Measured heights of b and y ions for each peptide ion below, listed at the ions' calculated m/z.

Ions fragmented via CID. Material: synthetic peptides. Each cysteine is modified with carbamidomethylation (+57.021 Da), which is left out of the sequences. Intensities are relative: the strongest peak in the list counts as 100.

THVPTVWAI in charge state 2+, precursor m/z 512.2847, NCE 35
mz[203.139]=9(y2) mz[338.182]=2(b3) mz[389.218]=12(y3) mz[411.219]=14(b7^2) mz[446.737]=100(b8^2)
mz[488.287]=1(y4) mz[536.283]=1(b5) mz[635.351]=16(b6) mz[686.387]=2(y6) mz[821.430]=20(b7)
mz[892.468]=16(b8)

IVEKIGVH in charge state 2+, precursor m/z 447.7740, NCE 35
mz[156.077]=33(y1) mz[213.160]=28(b2) mz[255.145]=2(y2) mz[277.176]=6(y5^2) mz[312.167]=10(y3)
mz[342.202]=13(b3) mz[370.239]=2(b7^2) mz[391.232]=34(y7^2) mz[425.251]=25(y4) mz[470.297]=3(b4)
mz[553.346]=19(y5) mz[583.381]=8(b5) mz[640.403]=4(b6) mz[682.388]=100(y6) mz[739.471]=28(b7)
mz[781.457]=10(y7)

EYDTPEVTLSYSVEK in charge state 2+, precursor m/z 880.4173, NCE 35
mz[276.155]=2(y2) mz[375.224]=4(y3) mz[408.140]=2(b3) mz[462.256]=5(y4) mz[463.745]=2(y8^2)
mz[509.188]=10(b4) mz[606.241]=1(b5) mz[625.319]=15(y5) mz[626.327]=24(y11^2) mz[676.851]=6(y12^2)
mz[712.351]=28(y6) mz[735.283]=6(b6) mz[815.896]=2(y14^2) mz[825.435]=19(y7) mz[834.352]=14(b7)
mz[926.483]=56(y8) mz[935.399]=5(b8) mz[1025.551]=14(y9) mz[1048.483]=7(b9) mz[1135.515]=4(b10)
mz[1154.594]=4(y10) mz[1251.647]=100(y11) mz[1298.579]=2(b11) mz[1352.694]=4(y12) mz[1385.611]=4(b12)
mz[1467.721]=10(y13) mz[1484.679]=4(b13) mz[1613.722]=3(b14)

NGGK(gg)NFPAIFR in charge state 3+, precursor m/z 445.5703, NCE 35
mz[172.072]=1(b2) mz[229.093]=1(b3) mz[302.184]=100(y5^2) mz[322.187]=8(y2) mz[366.675]=29(b6^2)
mz[375.719]=10(y6^2) mz[415.201]=9(b7^2) mz[432.740]=3(y7^2) mz[435.271]=17(y3) mz[471.231]=2(b4)
mz[506.309]=25(y4) mz[507.262]=9(b9^2) mz[553.809]=4(y8^2) mz[582.320]=7(y9^2) mz[585.274]=4(b5)
mz[603.361]=60(y5) mz[610.830]=9(y10^2) mz[732.342]=22(b6)

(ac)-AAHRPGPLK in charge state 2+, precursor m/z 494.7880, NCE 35
mz[147.113]=8(y1) mz[185.092]=4(b2) mz[239.630]=2(b4^2) mz[256.166]=2(y5^2) mz[260.197]=4(y2)
mz[288.156]=3(b5^2) mz[316.667]=9(b6^2) mz[322.151]=16(b3) mz[334.216]=3(y6^2) mz[357.250]=11(y3)
mz[365.193]=42(b7^2) mz[402.746]=48(y7^2) mz[414.271]=10(y4) mz[421.735]=51(b8^2) mz[438.264]=99(y8^2)
mz[478.252]=100(b4) mz[511.324]=70(y5) mz[575.305]=9(b5) mz[632.326]=17(b6) mz[667.425]=43(y6)
mz[729.379]=10(b7) mz[804.484]=15(y7) mz[842.463]=37(b8) mz[875.521]=3(y8)

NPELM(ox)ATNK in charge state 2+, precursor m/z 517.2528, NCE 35
mz[212.103]=8(b2) mz[261.156]=8(y2) mz[290.642]=2(y5^2) mz[341.146]=17(b3) mz[347.184]=1(y6^2)
mz[362.203]=10(y3) mz[411.705]=4(y7^2) mz[433.241]=17(y4) mz[454.230]=11(b4) mz[460.231]=100(y8^2)
mz[580.276]=25(y5) mz[601.265]=5(b5) mz[672.302]=5(b6) mz[693.360]=54(y6) mz[773.350]=8(b7)
mz[822.403]=16(y7) mz[887.393]=3(b8) mz[919.455]=1(y8)

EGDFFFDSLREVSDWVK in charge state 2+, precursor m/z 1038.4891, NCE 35
mz[302.098]=1(b3) mz[432.261]=25(y3) mz[449.167]=2(b4) mz[547.287]=5(y4) mz[596.235]=3(b5)
mz[609.828]=7(y10^2) mz[634.320]=10(y5) mz[667.341]=2(y11^2) mz[672.299]=2(b11^2) mz[721.833]=3(b12^2)
mz[733.388]=3(y6) mz[740.875]=4(y12^2) mz[743.304]=3(b6) mz[765.349]=2(b13^2) mz[814.409]=9(y13^2)
mz[822.862]=7(b14^2) mz[858.330]=10(b7) mz[862.430]=5(y7) mz[887.944]=100(y14^2) mz[915.902]=17(b15^2)
mz[945.362]=5(b8) mz[965.436]=14(b16^2) mz[973.968]=19(y16^2) mz[1018.532]=8(y8) mz[1131.616]=4(y9)
mz[1214.548]=5(b10) mz[1218.648]=31(y10) mz[1333.675]=7(y11) mz[1343.590]=10(b11) mz[1442.659]=10(b12)
mz[1480.743]=5(y12) mz[1529.691]=3(b13) mz[1627.812]=17(y13) mz[1644.718]=38(b14) mz[1774.880]=1(y14)
mz[1830.797]=4(b15) mz[1929.865]=6(b16)